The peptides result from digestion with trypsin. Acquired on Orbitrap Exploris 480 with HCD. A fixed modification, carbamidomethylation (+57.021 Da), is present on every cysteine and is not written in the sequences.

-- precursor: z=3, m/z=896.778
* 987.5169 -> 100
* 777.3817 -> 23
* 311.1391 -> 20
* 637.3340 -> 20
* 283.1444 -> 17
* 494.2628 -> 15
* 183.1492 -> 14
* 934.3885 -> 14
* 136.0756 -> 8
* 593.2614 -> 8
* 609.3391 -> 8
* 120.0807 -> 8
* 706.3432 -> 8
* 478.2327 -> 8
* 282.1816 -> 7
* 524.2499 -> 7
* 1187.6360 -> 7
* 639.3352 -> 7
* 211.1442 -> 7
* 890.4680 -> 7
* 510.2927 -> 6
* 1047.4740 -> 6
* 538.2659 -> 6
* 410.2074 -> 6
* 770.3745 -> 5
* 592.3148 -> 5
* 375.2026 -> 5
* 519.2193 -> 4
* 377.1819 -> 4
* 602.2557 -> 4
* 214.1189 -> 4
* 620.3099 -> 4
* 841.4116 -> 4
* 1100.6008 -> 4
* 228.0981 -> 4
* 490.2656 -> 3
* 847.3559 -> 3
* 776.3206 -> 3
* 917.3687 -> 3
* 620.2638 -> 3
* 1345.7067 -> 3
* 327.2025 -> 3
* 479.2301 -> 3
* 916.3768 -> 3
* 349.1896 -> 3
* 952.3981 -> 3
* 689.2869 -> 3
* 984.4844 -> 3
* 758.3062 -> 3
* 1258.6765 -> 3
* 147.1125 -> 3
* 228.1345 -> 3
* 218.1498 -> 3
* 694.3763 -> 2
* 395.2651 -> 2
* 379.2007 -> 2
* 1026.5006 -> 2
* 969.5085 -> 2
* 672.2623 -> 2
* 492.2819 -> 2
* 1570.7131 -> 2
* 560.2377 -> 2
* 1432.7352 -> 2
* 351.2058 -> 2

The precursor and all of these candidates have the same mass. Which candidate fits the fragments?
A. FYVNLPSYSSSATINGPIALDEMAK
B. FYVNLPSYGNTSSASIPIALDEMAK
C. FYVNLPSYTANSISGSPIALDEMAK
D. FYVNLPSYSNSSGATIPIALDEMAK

FYVNLPSYGNTSSASIPIALDEMAK, option B. For the b and y ions, the match counts are 16 for A, 21 for B, 16 for C and 17 for D.

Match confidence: firm, 99%
Peak labels:
  147.11 y1 +K
  218.15 y2 +A
  349.19 y3 +M
  478.23 y4 +E
  593.26 y5 +D
  706.34 y6 +L
  777.38 y7 +A
  890.47 y8 +I
  987.52 y9 +P
  494.26 y9++
  1100.60 y10 +I
  1187.64 y11 +S
  1258.68 y12 +A
  1345.71 y13 +S
  1432.74 y14 +S
  1026.50 y20++
  311.14 b2 +FY
  410.21 b3 +V
  524.25 b4 +N
  637.33 b5 +L
  984.48 b8 +PSY
  969.51 y9-H2O
  620.31 b5-NH3
  1570.71 b15-H2O
  283.14 a2
  609.34 a5
  183.15 internal LP-CO
  211.14 internal LP
  214.12 internal VN
  228.13 internal NL
  282.18 internal PIA
  327.20 internal VNL
  377.18 internal YVN
  395.27 internal IPIA
  490.27 internal YVNL
  510.29 internal PIALD
  519.22 internal PSYGN
  620.26 internal PSYGNT
  639.34 internal PIALDE
  120.08 imm F
  136.08 imm Y